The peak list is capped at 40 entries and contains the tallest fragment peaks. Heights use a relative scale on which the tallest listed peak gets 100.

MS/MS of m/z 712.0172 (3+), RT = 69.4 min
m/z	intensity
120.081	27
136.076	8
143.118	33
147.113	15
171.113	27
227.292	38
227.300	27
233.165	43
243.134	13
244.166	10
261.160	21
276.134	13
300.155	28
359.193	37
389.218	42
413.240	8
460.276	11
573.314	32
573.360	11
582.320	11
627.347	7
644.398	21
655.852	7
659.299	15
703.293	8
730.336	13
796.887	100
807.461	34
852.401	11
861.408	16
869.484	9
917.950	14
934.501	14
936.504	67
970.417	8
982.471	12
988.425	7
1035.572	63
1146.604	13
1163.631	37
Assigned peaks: 147.113 y1 +K | 359.193 y3 +PD | 659.299 y7 | 730.336 y8 +A | 861.408 y18++ | 917.950 y19++ +L | 982.471 y20++ +E | 171.113 b2 +GL | 300.155 b3 +E | 413.240 b4 +L | 852.401 y18-H2O++ | 143.118 a2 | 389.218 int(AGLF) | 120.081 F immonium
Candidate: GLELEPGAGLFVAQAGGADPDK with a sodium ion in place of a proton (+21.982 Da) (unlocalised) [weak, 40%] or none of these [weak, 60%]

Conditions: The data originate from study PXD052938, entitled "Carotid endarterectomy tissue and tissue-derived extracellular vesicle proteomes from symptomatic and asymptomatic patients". Organism of origin: Homo sapiens. The proteins had been digested by trypsin. MS instrument: Orbitrap Exploris 480 | fragmentation: HCD.